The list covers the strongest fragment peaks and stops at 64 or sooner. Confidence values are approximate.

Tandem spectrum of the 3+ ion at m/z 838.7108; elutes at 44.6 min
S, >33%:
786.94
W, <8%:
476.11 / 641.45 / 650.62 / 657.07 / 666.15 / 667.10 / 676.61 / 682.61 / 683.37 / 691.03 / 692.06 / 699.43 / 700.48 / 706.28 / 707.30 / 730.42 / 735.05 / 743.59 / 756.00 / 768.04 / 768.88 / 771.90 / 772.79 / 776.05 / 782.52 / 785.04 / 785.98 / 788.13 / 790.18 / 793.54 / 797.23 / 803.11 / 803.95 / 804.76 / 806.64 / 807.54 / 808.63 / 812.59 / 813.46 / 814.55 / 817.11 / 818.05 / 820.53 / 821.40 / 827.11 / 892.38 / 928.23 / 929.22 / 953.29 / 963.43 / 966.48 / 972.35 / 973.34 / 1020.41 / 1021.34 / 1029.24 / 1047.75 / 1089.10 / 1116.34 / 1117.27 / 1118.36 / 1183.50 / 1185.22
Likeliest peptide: (+57.02)-KTVVVNC(+57.02)NPETVSTDFDEC(+57.02)DK
Match confidence: 0.25
What each peak is:
771.90	y13^2+
813.46	y6
814.55	y6 iso1
1116.34	y9
1117.27	y9 iso1

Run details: Conditions of this sample: material: liver. For digestion, trypsin was used. The method of fragmentation was CID. Fragment m/z values are accurate only to about 0.5.